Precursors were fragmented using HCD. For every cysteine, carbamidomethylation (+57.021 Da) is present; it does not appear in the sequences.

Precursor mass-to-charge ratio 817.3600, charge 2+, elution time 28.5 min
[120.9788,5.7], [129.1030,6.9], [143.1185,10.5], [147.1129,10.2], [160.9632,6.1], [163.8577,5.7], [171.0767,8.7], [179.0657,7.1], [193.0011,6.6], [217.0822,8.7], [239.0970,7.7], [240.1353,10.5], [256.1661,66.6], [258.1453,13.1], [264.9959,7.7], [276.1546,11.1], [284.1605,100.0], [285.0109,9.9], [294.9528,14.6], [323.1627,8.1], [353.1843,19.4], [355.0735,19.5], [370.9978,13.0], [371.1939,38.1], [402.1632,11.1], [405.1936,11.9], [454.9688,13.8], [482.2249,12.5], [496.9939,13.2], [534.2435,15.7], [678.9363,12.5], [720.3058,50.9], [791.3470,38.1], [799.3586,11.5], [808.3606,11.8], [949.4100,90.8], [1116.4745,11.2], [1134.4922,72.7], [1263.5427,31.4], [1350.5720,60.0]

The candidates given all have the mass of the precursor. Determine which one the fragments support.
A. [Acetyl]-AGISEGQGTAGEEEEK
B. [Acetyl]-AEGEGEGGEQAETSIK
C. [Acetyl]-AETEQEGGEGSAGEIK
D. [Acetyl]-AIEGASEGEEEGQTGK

A fits best. Count the b and y ions that match: 13 for A, 1 for B, 1 for C and 1 for D.

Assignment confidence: 90%
Fragment annotation: {"129.1030": "y(1)-H2O", "147.1129": "y(1)", "171.0767": "b(2)", "217.0822": "SE internal", "256.1661": "a(3)", "258.1453": "y(2)-H2O", "276.1546": "y(2)", "284.1605": "b(3)", "353.1843": "b(4)-H2O", "371.1939": "b(4)", "402.1632": "SEGQ internal", "405.1936": "y(3)", "482.2249": "b(5)-H2O", "534.2435": "y(4)", "720.3058": "y(6)", "791.3470": "y(7)", "808.3606": "p-H2O++", "949.4100": "y(9)", "1116.4745": "y(11)-H2O", "1134.4922": "y(11)", "1263.5427": "y(12)", "1350.5720": "y(13)"}